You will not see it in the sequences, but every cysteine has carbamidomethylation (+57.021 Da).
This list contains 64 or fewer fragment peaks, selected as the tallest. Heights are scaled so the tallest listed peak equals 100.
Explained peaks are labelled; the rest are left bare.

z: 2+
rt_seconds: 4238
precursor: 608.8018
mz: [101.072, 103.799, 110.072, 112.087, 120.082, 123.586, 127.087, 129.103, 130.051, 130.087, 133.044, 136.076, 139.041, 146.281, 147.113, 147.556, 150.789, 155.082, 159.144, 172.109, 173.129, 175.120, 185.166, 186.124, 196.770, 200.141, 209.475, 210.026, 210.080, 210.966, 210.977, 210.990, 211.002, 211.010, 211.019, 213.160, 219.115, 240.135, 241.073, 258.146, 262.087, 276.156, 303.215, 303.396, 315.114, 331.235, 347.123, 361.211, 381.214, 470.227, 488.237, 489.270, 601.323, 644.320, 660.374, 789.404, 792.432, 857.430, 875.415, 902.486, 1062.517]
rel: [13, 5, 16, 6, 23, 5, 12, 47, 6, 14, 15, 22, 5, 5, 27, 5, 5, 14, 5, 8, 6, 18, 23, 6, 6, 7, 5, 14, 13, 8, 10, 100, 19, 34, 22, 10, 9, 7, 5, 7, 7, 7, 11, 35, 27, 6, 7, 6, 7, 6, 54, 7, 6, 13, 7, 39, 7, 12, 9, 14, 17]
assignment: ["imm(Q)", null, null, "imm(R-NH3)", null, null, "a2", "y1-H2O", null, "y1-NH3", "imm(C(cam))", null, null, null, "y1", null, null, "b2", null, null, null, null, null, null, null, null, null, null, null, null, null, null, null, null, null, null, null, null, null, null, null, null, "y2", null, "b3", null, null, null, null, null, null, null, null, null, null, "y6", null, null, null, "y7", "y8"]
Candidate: GPCIGQWDRK
P(correct): 99%
Other possibilities: none
Modifications: only the fixed ones; Explained intensity: 29%; Bond coverage: 5 of 9; Observed mass: 1215.589 Da; Cleavage: one end was not made by the enzyme

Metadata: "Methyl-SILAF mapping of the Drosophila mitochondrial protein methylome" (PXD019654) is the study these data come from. Source species: Drosophila melanogaster. Protease used: trypsin. Fragmentation | HCD.